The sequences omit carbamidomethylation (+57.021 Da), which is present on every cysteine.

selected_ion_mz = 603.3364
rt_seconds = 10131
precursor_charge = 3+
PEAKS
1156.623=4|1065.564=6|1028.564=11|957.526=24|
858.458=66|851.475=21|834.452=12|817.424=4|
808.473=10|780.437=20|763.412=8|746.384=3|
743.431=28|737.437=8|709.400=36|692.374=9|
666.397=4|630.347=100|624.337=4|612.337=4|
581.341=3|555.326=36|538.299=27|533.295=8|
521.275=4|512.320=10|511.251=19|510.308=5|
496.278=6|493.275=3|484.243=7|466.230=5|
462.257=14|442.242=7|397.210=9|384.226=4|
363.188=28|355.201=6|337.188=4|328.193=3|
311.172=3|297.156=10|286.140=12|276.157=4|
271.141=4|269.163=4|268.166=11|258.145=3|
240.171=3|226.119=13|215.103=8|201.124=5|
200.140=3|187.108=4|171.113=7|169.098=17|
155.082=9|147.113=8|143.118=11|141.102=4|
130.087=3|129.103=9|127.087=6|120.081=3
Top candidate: [+43.0058]-KGVNLPGAAVDLPAVSEK
Reliability: high
Alternative assignments: none
Mods: carbamylation on the N-terminus; Formula: C79H134N22O26; Cleavages seen: 14 of 17; Protein: Pyruvate kinase PKM (PKM, P14618); Protein's organism: Homo sapiens
Interpreted peaks:
* 127.09 = int. PG-CO
* 129.10 = y1-H2O
* 130.09 = y1-NH3
* 141.10 = int. PA-CO
* 143.12 = int. AV-CO
* 147.11 = y1
* 155.08 = int. PG
* 169.10 = int. PA
* 171.11 = int. AV
* 187.11 = int. VS
* 215.10 = int. VD
* 226.12 = int. PGA
* 258.15 = y2-H2O
* 268.17 = int. LPG
* 269.16 = b5-H2O++
* 271.14 = int. GVN
* 276.16 = y2
* 286.14 = int. AVD
* 297.16 = int. PGAA
* 311.17 = b3-NH3
* 355.20 = b7++
* 363.19 = y3
* 384.23 = int. GVNL
* 397.21 = int. DLPA
* 442.24 = b4
* 462.26 = y4
* 484.24 = int. PAVSE
* 511.25 = int. PGAAVD
* 533.30 = y5
* 538.30 = b5-NH3
* 555.33 = b5
* 612.34 = y6-H2O
* 630.35 = y6
* 692.37 = b7-NH3
* 709.40 = b7
* 743.43 = y7
* 763.41 = b8-NH3
* 780.44 = b8
* 834.45 = b9-NH3
* 851.48 = b9
* 858.46 = y8
* 957.53 = y9
* 1028.56 = y10
* 1065.56 = b11
* 1156.62 = y12

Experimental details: Sample organism: Homo sapiens. Sample conditions: strain: HEK293T; material: cells; method: Q Exactive, data-dependent MS/MS. The proteins were cleaved with trypsin. Precursor fragmentation: HCD.